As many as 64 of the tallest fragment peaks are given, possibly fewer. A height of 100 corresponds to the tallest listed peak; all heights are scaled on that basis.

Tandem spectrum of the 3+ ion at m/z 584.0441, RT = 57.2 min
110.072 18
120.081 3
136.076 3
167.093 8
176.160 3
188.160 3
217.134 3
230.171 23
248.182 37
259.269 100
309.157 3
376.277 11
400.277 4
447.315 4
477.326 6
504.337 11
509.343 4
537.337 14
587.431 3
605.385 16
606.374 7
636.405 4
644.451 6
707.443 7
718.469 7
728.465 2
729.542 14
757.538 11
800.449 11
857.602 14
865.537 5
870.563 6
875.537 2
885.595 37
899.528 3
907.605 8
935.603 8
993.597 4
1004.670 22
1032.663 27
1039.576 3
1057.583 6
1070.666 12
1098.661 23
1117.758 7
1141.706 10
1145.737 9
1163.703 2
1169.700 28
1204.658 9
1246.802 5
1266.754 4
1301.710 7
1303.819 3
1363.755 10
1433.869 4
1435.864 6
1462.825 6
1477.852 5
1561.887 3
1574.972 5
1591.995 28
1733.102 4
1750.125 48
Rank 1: [TMT6plex]-K[TMT6plex]GIQFITGAK[TMT6plex]
ID confidence: almost certain
Calculated monoisotopic mass: 1749.1121 Da | Precursor error: -0.9 ppm | Bonds covered: 9 of 9 | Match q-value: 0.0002 | Protein match: Dihydrolipoyl dehydrogenase (bfmBC, P54533) | Protein's organism: Bacillus subtilis
Peak annotations: 1750.125 prec, 885.595 b4, 1032.663 b5, 230.171 intact tag, 1004.670 a5, 605.385 y4, 729.542 a3, 857.602 a4, 757.538 b3, 376.277 y1, 504.337 y3, 718.469 y5, 644.451 b2, 1246.802 b7, 865.537 y6, 993.597 y7, 447.315 y2, 1303.819 b8, 587.431 b1, 120.081 F immonium, 1163.703 y9

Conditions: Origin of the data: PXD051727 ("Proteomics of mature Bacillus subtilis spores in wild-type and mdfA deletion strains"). This one is from Bacillus subtilis PY79. Sample details: strain: PY79; material: mature spores; extract: high pH reversed-phase peptide fraction; fraction: 8. Digestion protease: trypsin. Note that the instrument was Orbitrap Fusion.